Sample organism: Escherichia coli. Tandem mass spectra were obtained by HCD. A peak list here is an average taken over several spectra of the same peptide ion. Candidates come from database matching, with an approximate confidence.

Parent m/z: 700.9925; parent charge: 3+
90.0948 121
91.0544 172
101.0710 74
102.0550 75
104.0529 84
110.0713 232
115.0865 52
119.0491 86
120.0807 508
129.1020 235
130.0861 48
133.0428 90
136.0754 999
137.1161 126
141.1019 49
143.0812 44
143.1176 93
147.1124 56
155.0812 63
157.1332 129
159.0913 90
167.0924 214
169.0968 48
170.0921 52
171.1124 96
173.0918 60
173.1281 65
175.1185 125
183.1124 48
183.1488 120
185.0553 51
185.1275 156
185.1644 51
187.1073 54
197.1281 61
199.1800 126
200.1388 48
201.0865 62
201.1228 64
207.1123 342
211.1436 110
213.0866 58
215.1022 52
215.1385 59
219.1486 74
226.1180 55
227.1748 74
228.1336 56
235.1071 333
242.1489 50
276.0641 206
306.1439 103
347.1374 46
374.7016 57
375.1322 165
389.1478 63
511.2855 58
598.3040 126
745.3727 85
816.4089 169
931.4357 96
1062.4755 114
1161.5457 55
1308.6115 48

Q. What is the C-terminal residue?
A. Arginine, i.e. R.

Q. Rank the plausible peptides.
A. YAALCD[Carbamidomethyl]VFVMDAFGTAH[Carbamidomethyl]R
Est. probability: 0.98
Runners-up: none

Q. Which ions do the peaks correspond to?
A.
- 175.12: y1
- 598.30: y5
- 745.37: y6
- 816.41: y7
- 931.44: y8
- 1062.48: y9
- 1161.55: y10
- 1308.61: y11
- 235.11: b2
- 306.14: b3
- 207.11: a2
- 115.09: AA-CO internal
- 143.08: AA internal
- 155.08: TA-H2O internal
- 157.13: AL-CO internal
- 173.09: TA internal
- 185.13: AL internal
- 276.06: CD[Carbamidomethyl] internal
- 375.13: CD[Carbamidomethyl]V internal
- 389.15: LCD[Carbamidomethyl] internal
- 104.05: Imm-M
- 110.07: Imm-H
- 120.08: Imm-F
- 136.08: Imm-Y

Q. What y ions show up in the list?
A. y1, y5, y6, y7, y8, y9, y10 and y11.